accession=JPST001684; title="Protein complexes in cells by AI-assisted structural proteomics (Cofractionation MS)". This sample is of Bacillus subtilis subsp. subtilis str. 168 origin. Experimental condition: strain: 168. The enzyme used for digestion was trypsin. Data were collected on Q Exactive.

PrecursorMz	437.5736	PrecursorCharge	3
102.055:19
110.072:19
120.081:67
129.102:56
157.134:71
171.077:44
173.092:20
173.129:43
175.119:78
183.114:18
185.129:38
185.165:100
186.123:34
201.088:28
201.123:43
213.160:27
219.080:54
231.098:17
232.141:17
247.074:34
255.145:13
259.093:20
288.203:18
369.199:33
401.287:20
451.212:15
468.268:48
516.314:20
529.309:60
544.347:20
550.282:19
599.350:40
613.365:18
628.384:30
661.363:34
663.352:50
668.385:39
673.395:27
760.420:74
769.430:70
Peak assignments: y1 = 175.119, y2 = 232.141, y3 = 369.199, y4 = 468.268, y6 = 668.385, y7 = 769.430, b2 = 185.129, a2 = 157.134, imm(E) = 102.055, imm(H) = 110.072
First choice: LAEEVTSLVHGR
Conf.: 0.99
PTMs: none
Chemical formula: C56H95N17O19
Bonds covered: 7 of 11
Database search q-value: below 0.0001
Order not shown by the fragments: L1-A2, E3-V5, S7-L8